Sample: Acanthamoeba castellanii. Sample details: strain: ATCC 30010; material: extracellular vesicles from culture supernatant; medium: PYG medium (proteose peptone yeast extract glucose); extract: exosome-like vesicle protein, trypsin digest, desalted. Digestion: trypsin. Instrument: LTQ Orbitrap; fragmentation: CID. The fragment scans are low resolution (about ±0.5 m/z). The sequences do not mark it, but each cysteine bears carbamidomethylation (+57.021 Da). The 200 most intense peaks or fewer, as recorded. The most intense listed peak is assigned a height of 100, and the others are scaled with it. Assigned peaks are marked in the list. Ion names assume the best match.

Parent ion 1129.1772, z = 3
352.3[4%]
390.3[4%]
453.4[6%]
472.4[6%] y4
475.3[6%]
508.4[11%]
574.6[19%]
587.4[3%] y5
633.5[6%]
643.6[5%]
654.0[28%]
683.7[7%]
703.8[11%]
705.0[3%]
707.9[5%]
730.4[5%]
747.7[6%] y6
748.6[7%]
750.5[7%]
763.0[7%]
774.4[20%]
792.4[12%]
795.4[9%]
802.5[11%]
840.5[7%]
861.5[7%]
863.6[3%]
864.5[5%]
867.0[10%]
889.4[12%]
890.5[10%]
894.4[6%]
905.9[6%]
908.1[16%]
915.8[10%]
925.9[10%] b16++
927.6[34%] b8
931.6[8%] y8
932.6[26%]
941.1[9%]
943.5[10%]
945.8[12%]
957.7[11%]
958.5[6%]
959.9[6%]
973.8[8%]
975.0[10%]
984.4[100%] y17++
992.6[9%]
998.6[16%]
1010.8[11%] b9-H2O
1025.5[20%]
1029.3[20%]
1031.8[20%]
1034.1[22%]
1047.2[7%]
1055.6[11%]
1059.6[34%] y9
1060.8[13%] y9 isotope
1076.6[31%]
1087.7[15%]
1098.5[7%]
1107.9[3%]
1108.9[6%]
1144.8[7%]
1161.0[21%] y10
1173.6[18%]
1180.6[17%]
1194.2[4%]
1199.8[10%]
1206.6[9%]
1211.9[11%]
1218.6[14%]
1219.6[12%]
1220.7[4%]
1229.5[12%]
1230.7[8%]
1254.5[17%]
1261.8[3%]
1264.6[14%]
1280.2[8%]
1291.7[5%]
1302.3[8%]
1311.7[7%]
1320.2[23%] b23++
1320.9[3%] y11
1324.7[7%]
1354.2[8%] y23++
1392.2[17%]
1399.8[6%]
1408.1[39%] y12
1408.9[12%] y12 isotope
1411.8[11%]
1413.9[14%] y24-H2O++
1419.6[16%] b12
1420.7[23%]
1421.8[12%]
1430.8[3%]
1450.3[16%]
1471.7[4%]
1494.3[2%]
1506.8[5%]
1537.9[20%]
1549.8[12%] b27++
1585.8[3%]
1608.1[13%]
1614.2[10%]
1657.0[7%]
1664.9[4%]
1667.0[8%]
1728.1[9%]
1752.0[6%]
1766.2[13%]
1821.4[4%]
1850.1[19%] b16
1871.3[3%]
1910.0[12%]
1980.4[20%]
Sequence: VEAQNHTFTFDEPM(ox)SVESCTQAICDLALR (confidence 98%)
Mods: oxidation on M14
Monoisotopic mass: 3384.5061 Da
Precursor error: +1.1 ppm
Bonds covered: 13 of 28
Protein match: Proteasome subunit alpha type (ACA1_389440, L8GES1)
Order taken from the database: V1-H6, T7-F8, T9-E12, P13-V16, A22-I23, L26-A27, L28-R29